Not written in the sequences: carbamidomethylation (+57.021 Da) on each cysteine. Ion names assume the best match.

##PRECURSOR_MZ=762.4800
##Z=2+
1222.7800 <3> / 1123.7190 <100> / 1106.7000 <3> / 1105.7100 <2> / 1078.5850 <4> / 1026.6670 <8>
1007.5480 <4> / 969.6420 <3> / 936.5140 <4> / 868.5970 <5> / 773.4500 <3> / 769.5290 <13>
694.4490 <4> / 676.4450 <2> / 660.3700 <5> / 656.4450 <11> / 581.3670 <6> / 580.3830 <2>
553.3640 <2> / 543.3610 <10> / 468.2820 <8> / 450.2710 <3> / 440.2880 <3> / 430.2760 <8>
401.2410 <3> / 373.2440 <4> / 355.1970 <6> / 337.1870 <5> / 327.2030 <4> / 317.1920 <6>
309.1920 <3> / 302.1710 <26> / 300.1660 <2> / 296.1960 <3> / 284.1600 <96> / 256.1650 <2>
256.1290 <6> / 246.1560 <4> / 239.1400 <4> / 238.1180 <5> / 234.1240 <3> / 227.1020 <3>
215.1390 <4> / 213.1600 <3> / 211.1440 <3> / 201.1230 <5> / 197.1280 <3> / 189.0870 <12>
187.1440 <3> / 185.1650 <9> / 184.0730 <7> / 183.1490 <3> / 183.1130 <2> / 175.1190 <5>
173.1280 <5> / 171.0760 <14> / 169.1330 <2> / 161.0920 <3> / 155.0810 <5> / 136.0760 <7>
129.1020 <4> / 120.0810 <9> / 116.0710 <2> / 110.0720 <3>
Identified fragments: 246.16 [y2 +GR(+14.02)], 317.19 [y3 +A], 430.28 [y4 +L], 543.36 [y5 +L], 656.45 [y6 +I], 769.53 [y7 +L], 868.60 [y8 +V], 969.64 [y9 +T], 1026.67 [y10 +G], 1123.72 [y11 +P], 1222.78 [y12 +V], 189.09 [b2 +ST], 302.17 [b3 +L], 401.24 [b4 +V], 300.17 [y3-NH3], 1105.71 [y11-H2O], 1106.70 [y11-NH3], 171.08 [b2-H2O], 284.16 [b3-H2O], 161.09 [a2], 373.24 [a4], 155.08 [int(PG)], 169.13 [int(VP-CO)], 173.13 [int(TV-CO)], 183.11 [int(TV-H2O)], 185.17 [int(LV-CO)], 187.14 [int(TL-CO)], 197.13 [int(VP)], 201.12 [int(TV)], 213.16 [int(LV)], 215.14 [int(TL)], 238.12 [int(PGT-H2O)], 256.13 [int(PGT)], 355.20 [int(VPGT)], 468.28 [int(PGTVL)], 581.37 [int(PGTVLI)]
Potential peptides:
  STLVPGTVLILLAGR(+14.02) | 0.60
Neutral mass: 1522.945 Da

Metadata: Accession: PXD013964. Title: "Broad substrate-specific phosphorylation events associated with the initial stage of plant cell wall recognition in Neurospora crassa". The sample was taken from Neurospora crassa. Sample conditions: strain: FGSC 2489; genotype: wild type; medium: Vogel's salts, pre-grown on 2% sucrose; treatment: glucomannodextrins; dose: 2 mM; time: 2 minute. The digesting enzyme was trypsin. The experiment used Q Exactive as its mass spectrometer.